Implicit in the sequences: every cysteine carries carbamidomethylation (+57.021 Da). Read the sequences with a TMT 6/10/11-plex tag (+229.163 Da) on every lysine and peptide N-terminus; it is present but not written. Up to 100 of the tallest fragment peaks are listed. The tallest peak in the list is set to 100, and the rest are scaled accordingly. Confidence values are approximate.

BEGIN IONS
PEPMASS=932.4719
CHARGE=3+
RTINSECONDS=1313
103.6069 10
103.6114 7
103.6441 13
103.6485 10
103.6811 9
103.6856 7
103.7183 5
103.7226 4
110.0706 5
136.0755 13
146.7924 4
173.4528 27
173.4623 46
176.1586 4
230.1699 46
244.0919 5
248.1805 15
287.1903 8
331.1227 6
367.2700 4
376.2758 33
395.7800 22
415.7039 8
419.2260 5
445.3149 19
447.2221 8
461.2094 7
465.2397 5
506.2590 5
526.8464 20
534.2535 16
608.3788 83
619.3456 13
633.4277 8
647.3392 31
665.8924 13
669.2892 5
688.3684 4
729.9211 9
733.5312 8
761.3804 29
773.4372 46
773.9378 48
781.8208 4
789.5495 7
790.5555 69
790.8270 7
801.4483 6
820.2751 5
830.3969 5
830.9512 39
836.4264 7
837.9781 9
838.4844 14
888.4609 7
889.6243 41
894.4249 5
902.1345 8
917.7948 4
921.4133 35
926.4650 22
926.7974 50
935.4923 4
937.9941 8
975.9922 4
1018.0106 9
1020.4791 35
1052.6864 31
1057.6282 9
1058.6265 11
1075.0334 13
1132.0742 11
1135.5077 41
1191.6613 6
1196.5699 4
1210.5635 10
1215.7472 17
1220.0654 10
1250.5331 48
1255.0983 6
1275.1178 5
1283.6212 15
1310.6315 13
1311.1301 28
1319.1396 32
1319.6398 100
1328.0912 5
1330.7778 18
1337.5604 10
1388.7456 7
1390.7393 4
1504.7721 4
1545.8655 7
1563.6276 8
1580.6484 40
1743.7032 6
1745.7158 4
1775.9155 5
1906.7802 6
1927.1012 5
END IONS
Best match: GCSLNCVDDSQDYYVGKK
Confidence: very high
Calculated mass: 2794.3875 Da; Error: +2.3 ppm; Matched intensity: 65%; Bond coverage: 17 of 17; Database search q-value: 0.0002; Protein: Prostate stem cell antigen (PSCA, O43653); Neutral mass: 2794.394 Da; Stretches of unproven order: none
What each peak is: {"136.0755": "Y immonium", "230.1699": "cleaved tag", "244.0919": "internal-QD", "287.1903": "b1", "331.1227": "internal-DSQ", "367.2700": "y2++", "376.2758": "y1", "395.7800": "y3++", "419.2260": "a2", "445.3149": "y4++", "447.2221": "b2", "506.2590": "a3", "526.8464": "y5++", "534.2535": "b3", "608.3788": "y6++", "619.3456": "a4", "647.3392": "b4", "665.8924": "y7++", "729.9211": "y8++", "733.5312": "y2", "761.3804": "b5", "773.4372": "y9++", "773.9378": "y9++ isotope", "790.5555": "y3", "830.9512": "y10++", "888.4609": "y11++", "889.6243": "y4", "921.4133": "b6", "926.4650": "precursor-H2O+++", "926.7974": "precursor-NH3+++", "937.9941": "y12++", "1018.0106": "y13++", "1020.4791": "b7", "1052.6864": "y5", "1075.0334": "y14++", "1135.5077": "b8", "1210.5635": "b17++", "1215.7472": "y6", "1250.5331": "b9", "1255.0983": "y17++", "1330.7778": "y7", "1337.5604": "b10", "1545.8655": "y9", "1563.6276": "b12-NH3", "1580.6484": "b12", "1743.7032": "b13", "1775.9155": "y11", "1906.7802": "b14"}

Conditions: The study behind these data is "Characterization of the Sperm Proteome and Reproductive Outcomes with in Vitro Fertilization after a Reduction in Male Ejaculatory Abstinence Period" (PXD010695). Material from Homo sapiens was analysed. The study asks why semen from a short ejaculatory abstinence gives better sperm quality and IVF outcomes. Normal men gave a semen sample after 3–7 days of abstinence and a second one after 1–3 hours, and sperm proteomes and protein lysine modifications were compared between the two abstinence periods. Sample details: material: sperm from semen; clinical group: normal. The sample was digested using trypsin. Instrument: Orbitrap Fusion; fragmentation: HCD.